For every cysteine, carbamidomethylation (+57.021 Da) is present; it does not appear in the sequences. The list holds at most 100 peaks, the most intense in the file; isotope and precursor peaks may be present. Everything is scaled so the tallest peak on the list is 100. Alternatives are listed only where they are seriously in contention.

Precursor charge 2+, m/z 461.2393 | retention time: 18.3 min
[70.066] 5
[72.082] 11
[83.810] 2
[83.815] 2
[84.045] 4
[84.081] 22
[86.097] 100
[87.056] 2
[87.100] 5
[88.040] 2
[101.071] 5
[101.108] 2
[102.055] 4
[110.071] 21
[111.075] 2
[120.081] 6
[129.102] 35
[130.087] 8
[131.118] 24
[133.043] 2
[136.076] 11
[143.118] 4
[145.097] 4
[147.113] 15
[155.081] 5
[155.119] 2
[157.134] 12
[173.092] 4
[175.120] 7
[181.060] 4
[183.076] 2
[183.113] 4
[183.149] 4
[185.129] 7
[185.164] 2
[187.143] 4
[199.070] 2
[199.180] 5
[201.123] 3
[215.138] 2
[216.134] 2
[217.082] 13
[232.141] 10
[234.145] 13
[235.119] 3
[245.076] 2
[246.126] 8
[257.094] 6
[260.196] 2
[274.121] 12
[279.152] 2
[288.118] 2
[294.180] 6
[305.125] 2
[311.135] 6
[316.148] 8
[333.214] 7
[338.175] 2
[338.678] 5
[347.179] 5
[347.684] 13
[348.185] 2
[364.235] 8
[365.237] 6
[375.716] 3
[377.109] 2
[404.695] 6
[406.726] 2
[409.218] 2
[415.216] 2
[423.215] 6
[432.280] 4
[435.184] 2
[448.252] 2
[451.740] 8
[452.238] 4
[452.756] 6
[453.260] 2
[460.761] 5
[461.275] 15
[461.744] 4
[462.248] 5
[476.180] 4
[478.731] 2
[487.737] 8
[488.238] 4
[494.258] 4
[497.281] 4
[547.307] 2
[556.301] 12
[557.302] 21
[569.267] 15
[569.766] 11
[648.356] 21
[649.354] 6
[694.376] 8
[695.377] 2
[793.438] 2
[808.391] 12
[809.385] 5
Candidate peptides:
- LCTDVVSK (99%)
Mods: only the fixed ones
Calculated monoisotopic mass: 920.4637 Da
Precursor mass error: +0.4 ppm
Intensity explained: 43%
Backbone bonds with an ion: 7 of 7
Protein: Transferrin-like domain-containing protein (PSYICH_LOCUS2989, A0A9P0G9J0)
Location: 24-31
Protein's organism: Psylliodes chrysocephalus
Residues whose order the peaks leave open: none
Labelled peaks: 72.082 immonium V | 84.081 immonium K-NH3 | 86.097 immonium L/I | 87.100 immonium L/I+i | 88.040 immonium D | 101.108 immonium K | 129.102 y1-H2O | 130.087 y1-NH3 | 133.043 immonium C(cam) | 147.113 y1 | 216.134 y2-H2O | 234.145 y2 | 246.126 a2 | 274.121 b2 | 316.148 internal TDV | 333.214 y3 | 347.179 a3 | 348.185 a3+i | 404.695 y7^2 | 415.216 internal TDVV | 432.280 y4 | 476.180 internal CTDV | 547.307 y5 | 648.356 y6 | 649.354 y6+i | 808.391 y7

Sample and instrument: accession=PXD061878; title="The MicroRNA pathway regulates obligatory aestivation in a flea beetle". The biological source of the sample is Psylliodes chrysocephalus. Sample conditions: material: whole body, adult females (pool of 4). Proteins were digested with trypsin. MS/MS on Q Exactive, fragmentation by HCD.